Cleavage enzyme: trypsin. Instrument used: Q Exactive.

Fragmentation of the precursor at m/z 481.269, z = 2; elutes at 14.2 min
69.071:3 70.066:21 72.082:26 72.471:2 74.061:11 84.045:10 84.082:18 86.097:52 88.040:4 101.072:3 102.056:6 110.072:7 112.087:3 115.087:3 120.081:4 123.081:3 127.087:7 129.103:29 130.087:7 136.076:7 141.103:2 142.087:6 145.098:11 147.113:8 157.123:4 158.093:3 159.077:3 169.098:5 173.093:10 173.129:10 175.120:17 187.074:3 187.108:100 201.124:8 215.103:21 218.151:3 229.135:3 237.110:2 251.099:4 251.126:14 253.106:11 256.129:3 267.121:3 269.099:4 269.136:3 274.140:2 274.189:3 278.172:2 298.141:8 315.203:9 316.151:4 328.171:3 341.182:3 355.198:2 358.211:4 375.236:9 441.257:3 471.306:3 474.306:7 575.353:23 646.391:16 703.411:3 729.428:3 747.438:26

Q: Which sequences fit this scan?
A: DVTATVTVR (0.99)

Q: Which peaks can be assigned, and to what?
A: 72.082 -> imm. V, 74.061 -> imm. T, 88.040 -> a1, 112.087 -> imm. R-NH3, 145.098 -> internal TA-CO, 158.093 -> y1-NH3, 173.093 -> internal TA, 173.129 -> internal VT-CO, 175.120 -> y1, 187.108 -> a2, 201.124 -> internal VT, 215.103 -> b2, 256.129 -> internal TAT-H2O, 274.140 -> internal TAT, 274.189 -> y2, 298.141 -> b3-H2O, 316.151 -> b3, 358.211 -> y3-NH3, 375.236 -> y3, 474.306 -> y4, 575.353 -> y5, 646.391 -> y6, 729.428 -> y7-H2O, 747.438 -> y7